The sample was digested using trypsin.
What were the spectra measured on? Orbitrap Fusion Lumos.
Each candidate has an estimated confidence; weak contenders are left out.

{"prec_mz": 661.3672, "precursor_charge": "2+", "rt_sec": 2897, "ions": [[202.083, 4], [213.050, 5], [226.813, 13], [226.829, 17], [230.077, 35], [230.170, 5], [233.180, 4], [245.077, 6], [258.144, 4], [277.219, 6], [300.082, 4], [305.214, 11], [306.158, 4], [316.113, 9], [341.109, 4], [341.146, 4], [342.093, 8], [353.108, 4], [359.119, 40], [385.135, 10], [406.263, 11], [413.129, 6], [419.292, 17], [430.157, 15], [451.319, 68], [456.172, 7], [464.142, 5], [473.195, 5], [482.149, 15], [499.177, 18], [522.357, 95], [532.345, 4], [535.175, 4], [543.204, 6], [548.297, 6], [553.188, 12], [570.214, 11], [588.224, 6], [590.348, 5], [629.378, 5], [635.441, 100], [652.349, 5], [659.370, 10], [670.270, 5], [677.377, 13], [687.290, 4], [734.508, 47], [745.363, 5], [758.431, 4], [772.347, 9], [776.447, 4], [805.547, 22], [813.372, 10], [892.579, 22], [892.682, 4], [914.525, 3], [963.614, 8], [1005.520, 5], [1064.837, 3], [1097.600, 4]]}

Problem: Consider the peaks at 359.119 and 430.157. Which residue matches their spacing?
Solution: The spacing of 71.038 matches alanine (A), whose residue mass is 71.037.

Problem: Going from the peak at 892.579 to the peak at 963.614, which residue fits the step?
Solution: Between the peaks lies a gap of 71.035, matching alanine (A), for which the residue mass is 71.037.

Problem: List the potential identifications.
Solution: NDEASAVLAK(tmtpro) - 99%

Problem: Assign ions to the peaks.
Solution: 202.083 is a2; 213.050 is b2-NH3; 230.077 is b2; 245.077 is int(DE); 258.144 is int(SAV); 305.214 is intact tag; 316.113 is int(DEA); 341.109 is b3-H2O; 342.093 is b3-NH3; 359.119 is b3; 413.129 is b4-NH3; 430.157 is b4; 451.319 is y1; 499.177 is b5-H2O; 522.357 is y2; 570.214 is b6-H2O; 588.224 is b6; 635.441 is y3; 670.270 is b7-NH3; 687.290 is b7; 734.508 is y4; 805.547 is y5; 892.579 is y6; 963.614 is y7

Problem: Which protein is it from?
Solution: Uncharacterized protein (Bd2030, Q6MLI0), residues 153 to 162.

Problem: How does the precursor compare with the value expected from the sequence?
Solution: The calculated m/z is 661.3678, so the error is -0.9 ppm.

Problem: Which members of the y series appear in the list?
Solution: y1, y2, y3, y4, y5, y6 and y7.

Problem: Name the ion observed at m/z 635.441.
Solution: It is y3 at m/z 635.441: the last 3 residues (LAK), charge 1+.